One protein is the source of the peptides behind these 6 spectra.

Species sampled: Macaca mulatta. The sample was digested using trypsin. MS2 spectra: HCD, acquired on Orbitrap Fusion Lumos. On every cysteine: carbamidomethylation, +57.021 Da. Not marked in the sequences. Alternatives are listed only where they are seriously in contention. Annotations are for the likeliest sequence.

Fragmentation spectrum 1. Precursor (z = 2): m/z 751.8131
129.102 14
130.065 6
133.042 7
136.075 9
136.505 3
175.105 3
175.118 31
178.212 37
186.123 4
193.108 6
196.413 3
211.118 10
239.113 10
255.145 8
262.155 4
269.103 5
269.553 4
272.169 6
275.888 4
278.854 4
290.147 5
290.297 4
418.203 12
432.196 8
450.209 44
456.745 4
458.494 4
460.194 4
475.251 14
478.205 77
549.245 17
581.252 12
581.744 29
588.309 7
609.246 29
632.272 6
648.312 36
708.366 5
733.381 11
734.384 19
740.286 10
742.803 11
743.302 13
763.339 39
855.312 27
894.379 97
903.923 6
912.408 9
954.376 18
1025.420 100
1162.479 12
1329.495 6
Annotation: {"y1+": 175.118, "y2+": 290.147, "y3+": 418.203, "y4+": 549.245, "y5+": 648.312, "y6+": 763.339, "y7+": 894.379, "y8+": 1025.420, "y9+": 1162.479, "y9++": 581.744, "y10++": 632.272, "b4+": 478.205, "b5+": 609.246, "b6+": 740.286, "b7+": 855.312, "b8+": 954.376, "b4-H2O+": 460.194, "a4+": 450.209, "a5+": 581.252, "p-H2O++": 742.803, "p-NH3++": 743.302, "internal-TH-CO": 211.118, "internal-TH": 239.113}
Interpretation: [Gln->pyro-Glu]-QQTHMMDVMQDR [0.99]

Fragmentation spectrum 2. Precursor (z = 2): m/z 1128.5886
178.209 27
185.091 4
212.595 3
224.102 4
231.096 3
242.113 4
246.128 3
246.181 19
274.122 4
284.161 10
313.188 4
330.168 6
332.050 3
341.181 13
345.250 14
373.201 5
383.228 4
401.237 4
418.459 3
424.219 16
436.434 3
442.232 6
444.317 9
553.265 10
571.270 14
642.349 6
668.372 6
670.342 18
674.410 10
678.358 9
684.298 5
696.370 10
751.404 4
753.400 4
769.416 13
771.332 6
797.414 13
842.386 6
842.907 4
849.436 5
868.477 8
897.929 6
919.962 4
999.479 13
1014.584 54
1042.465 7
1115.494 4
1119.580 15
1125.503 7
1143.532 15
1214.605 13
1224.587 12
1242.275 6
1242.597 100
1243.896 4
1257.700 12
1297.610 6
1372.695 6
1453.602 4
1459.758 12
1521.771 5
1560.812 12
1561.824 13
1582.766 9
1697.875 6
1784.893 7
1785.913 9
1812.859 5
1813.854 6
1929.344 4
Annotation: {"y2+": 246.181, "y3+": 345.250, "y4+": 444.317, "y6+": 674.410, "y10+": 1014.584, "y13+": 1257.700, "y15+": 1459.758, "y16+": 1560.812, "y17+": 1697.875, "y17++": 849.436, "y18+": 1784.893, "b4+": 401.237, "b7+": 696.370, "b8+": 797.414, "b10+": 999.479, "b12+": 1143.532, "b13+": 1242.597, "b17+": 1582.766, "b19+": 1812.859, "y19-NH3++": 919.962, "b3-H2O+": 284.161, "b4-H2O+": 383.228, "b7-H2O+": 678.358, "b12-H2O+": 1125.503, "b13-H2O+": 1224.587, "b19-H2O++": 897.929, "a7+": 668.372, "a8+": 769.416, "a13+": 1214.605, "p-H2O++": 1119.580, "internal-PS": 185.091, "internal-PSG-H2O": 224.102, "internal-TE": 231.096, "internal-PSG": 242.113, "internal-VTE": 330.168, "internal-SGVP": 341.181, "internal-PSGVT": 442.232, "internal-PSGVTE": 571.270, "y16+ M+1": 1561.824, "b19+ M+1": 1813.854}
Interpretation: VTTVASHTSDSGVPSGVTEVVVK [0.99]

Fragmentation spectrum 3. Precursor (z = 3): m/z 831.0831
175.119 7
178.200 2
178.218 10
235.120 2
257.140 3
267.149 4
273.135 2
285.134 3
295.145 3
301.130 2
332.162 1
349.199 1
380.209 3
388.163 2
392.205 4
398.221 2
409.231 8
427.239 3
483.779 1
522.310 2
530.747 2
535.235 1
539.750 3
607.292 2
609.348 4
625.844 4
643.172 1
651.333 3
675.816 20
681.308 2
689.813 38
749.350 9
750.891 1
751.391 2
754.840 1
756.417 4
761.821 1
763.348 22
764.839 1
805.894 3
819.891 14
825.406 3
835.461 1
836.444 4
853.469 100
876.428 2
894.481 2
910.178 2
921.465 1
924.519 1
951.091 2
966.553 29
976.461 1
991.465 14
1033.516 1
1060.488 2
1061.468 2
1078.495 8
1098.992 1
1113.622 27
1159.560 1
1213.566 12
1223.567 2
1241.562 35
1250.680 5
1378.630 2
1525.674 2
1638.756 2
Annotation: {"y1+": 175.119, "y3+": 409.231, "y4+": 522.310, "y5+": 609.348, "y6+": 756.417, "y7+": 853.469, "y7++": 427.239, "y8+": 966.553, "y8++": 483.779, "y9+": 1113.622, "y10+": 1250.680, "y10++": 625.844, "y12++": 750.891, "b2+": 295.145, "b8+": 991.465, "b9+": 1078.495, "b9++": 539.750, "b10+": 1241.562, "b11+": 1378.630, "b11++": 689.813, "b12++": 763.348, "b13++": 819.891, "y3-NH3+": 392.205, "y7-H2O+": 835.461, "y7-NH3+": 836.444, "b9-H2O+": 1060.488, "b9-NH3+": 1061.468, "b9-H2O++": 530.747, "b12-NH3++": 754.840, "b16-H2O++": 976.461, "a2+": 267.149, "a10+": 1213.566, "p-NH3+++": 825.406, "internal-PH": 235.120, "internal-HF-CO": 257.140, "internal-YH-CO": 273.135, "internal-HF": 285.134, "internal-YH": 301.130, "internal-PFS": 332.162, "internal-SYH": 388.163, "internal-HFL": 398.221, "y12++ M+1": 751.391}
Interpretation: FFAREPQDSYHFLPFSLPHR [0.99]

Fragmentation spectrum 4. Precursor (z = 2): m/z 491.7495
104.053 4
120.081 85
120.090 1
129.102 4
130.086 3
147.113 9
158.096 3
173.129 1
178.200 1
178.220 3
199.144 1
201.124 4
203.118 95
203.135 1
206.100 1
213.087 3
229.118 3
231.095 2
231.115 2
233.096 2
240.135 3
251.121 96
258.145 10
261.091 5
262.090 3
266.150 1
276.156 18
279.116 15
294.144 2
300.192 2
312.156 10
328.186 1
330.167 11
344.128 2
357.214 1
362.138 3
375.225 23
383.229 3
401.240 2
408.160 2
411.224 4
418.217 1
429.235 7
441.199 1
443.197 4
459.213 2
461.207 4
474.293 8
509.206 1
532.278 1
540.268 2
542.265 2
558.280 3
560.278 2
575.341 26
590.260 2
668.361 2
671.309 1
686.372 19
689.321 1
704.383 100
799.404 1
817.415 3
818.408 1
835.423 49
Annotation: {"y1+": 147.113, "y2+": 276.156, "y3+": 375.225, "y4+": 474.293, "y5+": 575.341, "y6+": 704.383, "y7+": 835.423, "y7++": 418.217, "b2+": 279.116, "b3+": 408.160, "b4+": 509.206, "y1-H2O+": 129.102, "y1-NH3+": 130.086, "y2-H2O+": 258.145, "y3-H2O+": 357.214, "y6-H2O+": 686.372, "y7-H2O+": 817.415, "b5-H2O+": 590.260, "a2+": 251.121, "internal-TV-CO": 173.129, "internal-VV": 199.144, "internal-TV": 201.124, "internal-VE": 229.118, "internal-ME-CO": 233.096, "internal-ME": 261.091, "internal-TVV": 300.192, "internal-ETV-H2O": 312.156, "internal-VVE": 328.186, "internal-ETV": 330.167, "internal-MET-H2O": 344.128, "internal-MET": 362.138, "internal-ETVV": 429.235, "internal-METV": 461.207, "M immonium": 104.053, "F immonium": 120.081}
Interpretation: FMETVVEK [0.99]

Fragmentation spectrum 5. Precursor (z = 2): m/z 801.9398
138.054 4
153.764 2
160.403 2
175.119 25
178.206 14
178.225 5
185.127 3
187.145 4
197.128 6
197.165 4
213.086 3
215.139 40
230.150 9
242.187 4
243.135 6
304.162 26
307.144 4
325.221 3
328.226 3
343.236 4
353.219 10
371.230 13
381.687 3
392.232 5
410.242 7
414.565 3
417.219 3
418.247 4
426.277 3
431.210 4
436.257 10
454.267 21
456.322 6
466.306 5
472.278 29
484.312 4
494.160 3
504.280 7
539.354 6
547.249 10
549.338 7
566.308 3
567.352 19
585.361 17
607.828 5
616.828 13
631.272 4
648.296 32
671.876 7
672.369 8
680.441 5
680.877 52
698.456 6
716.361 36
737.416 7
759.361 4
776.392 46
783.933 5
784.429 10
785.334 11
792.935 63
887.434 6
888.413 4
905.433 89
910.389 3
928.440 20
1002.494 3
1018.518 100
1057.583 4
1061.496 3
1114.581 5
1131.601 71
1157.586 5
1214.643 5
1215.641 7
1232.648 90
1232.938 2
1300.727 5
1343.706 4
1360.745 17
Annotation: {"y1+": 175.119, "y2+": 304.162, "y4+": 547.249, "y5+": 648.296, "y6+": 776.392, "y7+": 905.433, "y8+": 1018.518, "y9+": 1131.601, "y9++": 566.308, "y10+": 1232.648, "y10++": 616.828, "y11+": 1360.745, "y11++": 680.877, "y12++": 737.416, "b2+": 243.135, "b3+": 371.230, "b4+": 472.278, "b5+": 585.361, "y5-NH3+": 631.272, "y6-NH3+": 759.361, "y7-NH3+": 888.413, "y9-NH3+": 1114.581, "y10-H2O+": 1214.643, "y10-H2O++": 607.828, "y11-H2O++": 671.876, "y11-NH3++": 672.369, "b3-H2O+": 353.219, "b4-H2O+": 454.267, "b5-H2O+": 567.352, "b6-H2O+": 680.441, "a2+": 215.139, "a3+": 343.236, "p-H2O++": 792.935, "internal-KT": 230.150, "internal-IK": 242.187, "internal-TLI": 328.226, "internal-IKTL": 456.322, "internal-LIEK": 484.312, "y10-H2O+ M+1": 1215.641}
Interpretation: EIKTLIEKTNEER [0.99]

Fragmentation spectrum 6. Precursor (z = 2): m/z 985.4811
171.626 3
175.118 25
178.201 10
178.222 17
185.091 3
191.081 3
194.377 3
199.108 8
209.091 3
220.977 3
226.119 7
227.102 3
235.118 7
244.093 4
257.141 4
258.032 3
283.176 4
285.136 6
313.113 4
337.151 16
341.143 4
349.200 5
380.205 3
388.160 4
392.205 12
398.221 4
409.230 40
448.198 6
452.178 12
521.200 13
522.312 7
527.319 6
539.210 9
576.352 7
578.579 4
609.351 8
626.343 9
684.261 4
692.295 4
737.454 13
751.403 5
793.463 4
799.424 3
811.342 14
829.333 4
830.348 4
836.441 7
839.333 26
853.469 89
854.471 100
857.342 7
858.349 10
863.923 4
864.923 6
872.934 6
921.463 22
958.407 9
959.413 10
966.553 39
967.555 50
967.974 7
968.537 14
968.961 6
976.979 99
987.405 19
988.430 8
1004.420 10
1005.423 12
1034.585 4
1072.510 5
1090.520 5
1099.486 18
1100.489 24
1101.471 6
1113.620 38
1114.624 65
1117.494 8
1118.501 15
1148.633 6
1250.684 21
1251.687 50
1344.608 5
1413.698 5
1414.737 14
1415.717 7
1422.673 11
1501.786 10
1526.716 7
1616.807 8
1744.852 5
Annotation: {"y1+": 175.118, "y3+": 409.230, "y4+": 522.312, "y5+": 609.351, "y7+": 853.469, "y8+": 966.553, "y9+": 1113.620, "y10+": 1250.684, "b2+": 227.102, "b7+": 857.342, "b8+": 1004.420, "b9+": 1117.494, "y3-NH3+": 392.205, "y7-NH3+": 836.441, "y14-NH3++": 863.923, "b2-H2O+": 209.091, "b3-H2O+": 337.151, "b4-H2O+": 452.178, "b5-H2O+": 539.210, "b7-H2O+": 839.333, "b9-H2O+": 1099.486, "a2+": 199.108, "p-NH3++": 976.979, "internal-PQ": 226.119, "internal-PH": 235.118, "internal-QD": 244.093, "internal-HF-CO": 257.141, "internal-HF": 285.136, "internal-PQD": 341.143, "internal-SYH": 388.160, "internal-HFL": 398.221, "internal-YHF": 448.198, "b8+ M+1": 1005.423, "b9-H2O+ M+1": 1100.489}
Interpretation: EPQDSYHFLPFSLPHR [0.99]

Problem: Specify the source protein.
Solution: Clusterin (CLU, A0A5F7ZJ02).

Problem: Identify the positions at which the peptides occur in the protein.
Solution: EIKTLIEKTNEER (95-107), QQTHMMDVMQDR (208-219), FFAREPQDSYHFLPFSLPHR (235-254), EPQDSYHFLPFSLPHR (239-254), VTTVASHTSDSGVPSGVTEVVVK (426-448), FMETVVEK (470-477).

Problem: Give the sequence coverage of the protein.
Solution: The peptides cover 76 of the 489 residues, i.e. 16%.